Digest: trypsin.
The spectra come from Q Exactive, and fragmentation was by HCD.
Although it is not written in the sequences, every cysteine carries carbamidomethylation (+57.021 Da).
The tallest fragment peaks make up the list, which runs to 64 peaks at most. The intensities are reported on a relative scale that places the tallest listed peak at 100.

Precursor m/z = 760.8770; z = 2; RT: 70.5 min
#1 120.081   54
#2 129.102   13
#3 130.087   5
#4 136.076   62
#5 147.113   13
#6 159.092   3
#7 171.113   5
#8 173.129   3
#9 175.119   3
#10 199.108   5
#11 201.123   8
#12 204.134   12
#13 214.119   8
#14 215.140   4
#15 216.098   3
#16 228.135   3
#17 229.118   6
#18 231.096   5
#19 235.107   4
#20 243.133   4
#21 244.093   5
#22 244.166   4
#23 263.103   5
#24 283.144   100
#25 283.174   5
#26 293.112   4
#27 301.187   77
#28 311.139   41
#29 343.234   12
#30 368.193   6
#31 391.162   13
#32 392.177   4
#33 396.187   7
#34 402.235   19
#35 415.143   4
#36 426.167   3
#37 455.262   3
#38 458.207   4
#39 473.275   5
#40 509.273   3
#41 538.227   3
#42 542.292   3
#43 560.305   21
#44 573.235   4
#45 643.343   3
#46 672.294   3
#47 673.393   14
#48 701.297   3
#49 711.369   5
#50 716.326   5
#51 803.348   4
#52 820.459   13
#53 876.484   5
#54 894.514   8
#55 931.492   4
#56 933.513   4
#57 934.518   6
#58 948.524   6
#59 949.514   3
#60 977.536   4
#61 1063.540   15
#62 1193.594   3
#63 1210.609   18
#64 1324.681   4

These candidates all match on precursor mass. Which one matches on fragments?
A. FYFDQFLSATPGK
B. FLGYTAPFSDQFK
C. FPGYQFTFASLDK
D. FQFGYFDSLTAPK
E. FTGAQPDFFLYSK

Choose A, FYFDQFLSATPGK. How many b and y ions does each candidate match? 15 for A, 1 for B, 1 for C, 2 for D and 1 for E.

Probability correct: 99%
Annotated peaks:
147.113	y1
204.134	y2
301.187	y3
402.235	y4
473.275	y5
560.305	y6
673.393	y7
820.459	y8
948.524	y9
1063.540	y10
1210.609	y11
311.139	b2
458.207	b3
573.235	b4
701.297	b5
129.102	y1-H2O
130.087	y1-NH3
283.174	y3-H2O
455.262	y5-H2O
542.292	y6-H2O
931.492	y9-NH3
1193.594	y11-NH3
283.144	a2
171.113	internal-TP-CO
173.129	internal-LS-CO
199.108	internal-TP
201.123	internal-LS
216.098	internal-DQ-CO
235.107	internal-FD-CO
244.093	internal-DQ
263.103	internal-FD
391.162	internal-FDQ
426.167	internal-YFD
538.227	internal-FDQF
120.081	imm F
136.076	imm Y